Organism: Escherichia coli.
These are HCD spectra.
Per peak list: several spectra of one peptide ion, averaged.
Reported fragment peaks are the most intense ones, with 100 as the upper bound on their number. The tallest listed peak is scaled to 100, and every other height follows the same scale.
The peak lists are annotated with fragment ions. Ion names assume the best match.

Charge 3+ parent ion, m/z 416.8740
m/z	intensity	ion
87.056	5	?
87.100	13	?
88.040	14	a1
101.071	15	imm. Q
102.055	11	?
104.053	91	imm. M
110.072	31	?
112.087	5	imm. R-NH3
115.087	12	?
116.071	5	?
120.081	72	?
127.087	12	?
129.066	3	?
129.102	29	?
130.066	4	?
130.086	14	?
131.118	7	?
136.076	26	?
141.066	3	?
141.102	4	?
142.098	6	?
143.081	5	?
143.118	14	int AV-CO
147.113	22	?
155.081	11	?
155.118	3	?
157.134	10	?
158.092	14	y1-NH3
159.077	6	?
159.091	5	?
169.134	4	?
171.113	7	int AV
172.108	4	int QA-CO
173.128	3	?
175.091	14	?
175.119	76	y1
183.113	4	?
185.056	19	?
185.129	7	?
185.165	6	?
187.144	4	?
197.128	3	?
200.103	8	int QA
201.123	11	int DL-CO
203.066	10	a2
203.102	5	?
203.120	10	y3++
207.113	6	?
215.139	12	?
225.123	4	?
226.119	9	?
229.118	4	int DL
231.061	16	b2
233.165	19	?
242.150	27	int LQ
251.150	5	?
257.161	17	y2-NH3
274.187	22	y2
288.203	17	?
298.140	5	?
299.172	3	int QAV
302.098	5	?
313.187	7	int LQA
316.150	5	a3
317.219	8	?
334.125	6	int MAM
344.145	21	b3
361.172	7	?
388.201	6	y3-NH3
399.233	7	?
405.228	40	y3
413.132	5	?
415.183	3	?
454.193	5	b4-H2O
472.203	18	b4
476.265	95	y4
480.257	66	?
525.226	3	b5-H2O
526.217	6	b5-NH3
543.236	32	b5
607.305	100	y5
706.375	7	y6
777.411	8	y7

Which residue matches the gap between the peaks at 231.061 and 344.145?
That is a gap of 113.084, so it matches leucine or isoleucine (L/I) (residue mass 113.084).

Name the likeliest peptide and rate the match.
DDLQAVMAMVR
ID confidence: almost certain

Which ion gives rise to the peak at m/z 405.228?
The peak at m/z 405.228 is y3: the last 3 residues (MVR), charge 1+.

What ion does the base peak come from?
m/z 607.305 = y5; the last 5 residues (MAMVR), charge 1+.

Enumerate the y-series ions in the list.
y1, y2, y3, y4, y5, y6 and y7.

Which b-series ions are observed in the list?
b2, b3, b4 and b5.